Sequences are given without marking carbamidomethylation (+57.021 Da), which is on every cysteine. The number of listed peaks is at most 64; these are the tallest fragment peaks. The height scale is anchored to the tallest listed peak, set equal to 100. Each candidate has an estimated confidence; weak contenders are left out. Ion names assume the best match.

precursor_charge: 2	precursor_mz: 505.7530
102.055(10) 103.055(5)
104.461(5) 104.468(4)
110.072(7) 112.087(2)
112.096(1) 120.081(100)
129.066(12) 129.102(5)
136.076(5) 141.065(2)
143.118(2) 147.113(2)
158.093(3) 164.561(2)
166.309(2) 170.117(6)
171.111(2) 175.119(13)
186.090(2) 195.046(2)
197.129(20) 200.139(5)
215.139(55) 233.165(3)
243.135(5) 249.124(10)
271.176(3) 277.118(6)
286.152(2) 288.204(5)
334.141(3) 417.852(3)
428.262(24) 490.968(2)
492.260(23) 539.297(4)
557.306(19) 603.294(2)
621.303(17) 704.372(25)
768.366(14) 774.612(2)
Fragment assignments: 175.119 -> y1 +R, 288.204 -> y2 +I, 492.260 -> y4 +GM(+15.99), 621.303 -> y5 +E, 768.366 -> y6 +F, 243.135 -> b2 +EI, 158.093 -> y1-NH3, 271.176 -> y2-NH3, 428.262 -> y4-CH4SO, 557.306 -> y5-CH4SO, 603.294 -> y5-H2O, 704.372 -> y6-CH4SO, 102.055 -> a1, 215.139 -> a2, 249.124 -> internal FE-CO, 277.118 -> internal FE, 334.141 -> internal FEG, 112.087 -> R-NH3 immonium, 120.081 -> F immonium
Shortlist:
1) EIFEGM(+15.99)IR - almost certain, 99%
Formula: C44H71N11O14S; Theoretical neutral mass: 1009.4903 Da; Cleavages seen: 5 of 7; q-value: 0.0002; From protein: Aspartate--tRNA(Asp/Asn) ligase (aspS, Q7WR42); Organism: Bordetella bronchiseptica; Observed mass: 1009.491 Da; Order not fixed by the main ion series: E1-I2, G5-M6

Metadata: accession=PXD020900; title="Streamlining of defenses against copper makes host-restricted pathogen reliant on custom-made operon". Organism of origin: Bordetella bronchiseptica. Conditions of this sample: material: cells; medium: Stainer-Scholte medium. Cleaved with trypsin. For these measurements the instrument was Q Exactive.